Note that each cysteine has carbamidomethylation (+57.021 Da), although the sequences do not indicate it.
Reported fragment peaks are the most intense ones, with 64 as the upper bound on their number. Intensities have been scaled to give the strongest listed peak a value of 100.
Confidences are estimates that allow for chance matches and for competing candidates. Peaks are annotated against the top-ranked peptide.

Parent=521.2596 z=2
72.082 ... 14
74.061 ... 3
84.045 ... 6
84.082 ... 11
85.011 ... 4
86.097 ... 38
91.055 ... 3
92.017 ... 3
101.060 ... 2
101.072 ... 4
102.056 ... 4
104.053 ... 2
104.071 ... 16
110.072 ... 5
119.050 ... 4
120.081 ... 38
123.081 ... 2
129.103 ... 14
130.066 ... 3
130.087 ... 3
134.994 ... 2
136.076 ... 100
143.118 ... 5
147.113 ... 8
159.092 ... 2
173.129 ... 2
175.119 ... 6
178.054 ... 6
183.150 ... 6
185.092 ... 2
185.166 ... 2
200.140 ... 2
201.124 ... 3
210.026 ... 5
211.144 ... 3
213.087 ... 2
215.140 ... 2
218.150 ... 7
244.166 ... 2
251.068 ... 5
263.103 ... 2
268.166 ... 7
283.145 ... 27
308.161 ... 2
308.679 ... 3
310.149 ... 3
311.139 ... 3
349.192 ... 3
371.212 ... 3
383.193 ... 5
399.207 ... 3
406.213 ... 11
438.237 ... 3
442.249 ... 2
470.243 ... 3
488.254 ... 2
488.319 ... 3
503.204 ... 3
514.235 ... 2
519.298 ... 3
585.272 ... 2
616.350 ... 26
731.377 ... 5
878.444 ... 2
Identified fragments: {"y(1)": 147.113, "y(2)": 218.150, "y(3)": 349.192, "y(4)": 406.213, "y(5)": 519.298, "y(6)": 616.350, "y(6)^2": 308.679, "y(7)": 731.377, "y(8)": 878.444, "b(2)": 311.139, "y(1)-H2O": 129.103, "y(1)-NH3": 130.087, "y(2)-H2O": 200.140, "y(2)-NH3": 201.124, "a(2)": 283.145, "PL-CO internal": 183.150, "DP-CO internal": 185.092, "PL internal": 211.144, "DP internal": 213.087, "FD internal": 263.103, "PLG internal": 268.166, "DPLG internal": 383.193, "PLGM internal": 399.207, "PLGMA internal": 470.243, "immonium K-NH3": 84.082, "immonium L/I": 86.097, "immonium M": 104.053, "immonium F": 120.081, "immonium Y": 136.076}
Candidate: YFDPLGMAK
Assignment confidence: very high, 99%
Theoretical neutral mass: 1040.5001 Da
Precursor mass error: +4.4 ppm
Cleavages seen: 8 of 8
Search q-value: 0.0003
Observed mass: 1040.505 Da

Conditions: Conditions of this sample: organism: Montipora capitata; material: coral tissue and skeletal matrix. Proteolytic enzyme: trypsin. Mass spectrometer Q Exactive, fragmentation HCD.